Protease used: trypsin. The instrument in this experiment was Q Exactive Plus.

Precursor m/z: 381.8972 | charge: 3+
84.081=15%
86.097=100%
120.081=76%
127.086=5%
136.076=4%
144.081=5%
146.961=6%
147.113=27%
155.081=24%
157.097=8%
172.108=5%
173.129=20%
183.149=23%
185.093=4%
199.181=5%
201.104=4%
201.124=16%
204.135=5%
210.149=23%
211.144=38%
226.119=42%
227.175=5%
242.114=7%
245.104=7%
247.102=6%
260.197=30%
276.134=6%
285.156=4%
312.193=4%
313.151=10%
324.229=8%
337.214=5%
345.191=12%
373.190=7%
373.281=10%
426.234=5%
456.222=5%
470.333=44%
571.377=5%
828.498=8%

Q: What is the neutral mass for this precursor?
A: First m/z − 1.00728, then × 3: 1142.670 Da.

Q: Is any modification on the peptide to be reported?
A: Modifications to report: none.

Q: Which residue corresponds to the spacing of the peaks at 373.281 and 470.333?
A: The spacing comes out at 97.052. That corresponds to proline (P), residue mass 97.053.

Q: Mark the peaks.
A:
- y1+, 147.113
- y2+, 260.197
- y3+, 373.281
- y4+, 470.333
- y5+, 571.377
- b2+, 201.124
- b5+, 426.234
- y8-H2O+, 828.498
- a2+, 173.129
- internal PG-CO, 127.086
- internal PG, 155.081
- internal SP-CO, 157.097
- internal PL-CO, 183.149
- internal SP, 185.093
- internal LL-CO, 199.181
- internal PL, 211.144
- internal PGA, 226.119
- internal LL, 227.175
- internal SPG, 242.114
- internal GAF, 276.134
- internal TPL, 312.193
- internal SPGA, 313.151
- internal PLL, 324.229
- internal PGAF, 373.190
- Imm-K-NH3, 84.081
- Imm-L/I, 86.097
- Imm-F, 120.081

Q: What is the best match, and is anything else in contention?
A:
  ISPGAFTPLLK - high

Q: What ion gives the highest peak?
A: The identity of the m/z 86.097 peak is Imm-L/I: the immonium ion of leucine or isoleucine.

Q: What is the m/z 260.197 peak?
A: m/z 260.197, ion y2+, the last 2 residues (LK), charge 1+.

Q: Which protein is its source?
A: Decorin (DCN, Q29393), residues 121 to 131.

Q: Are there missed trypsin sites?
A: The peptide contains none.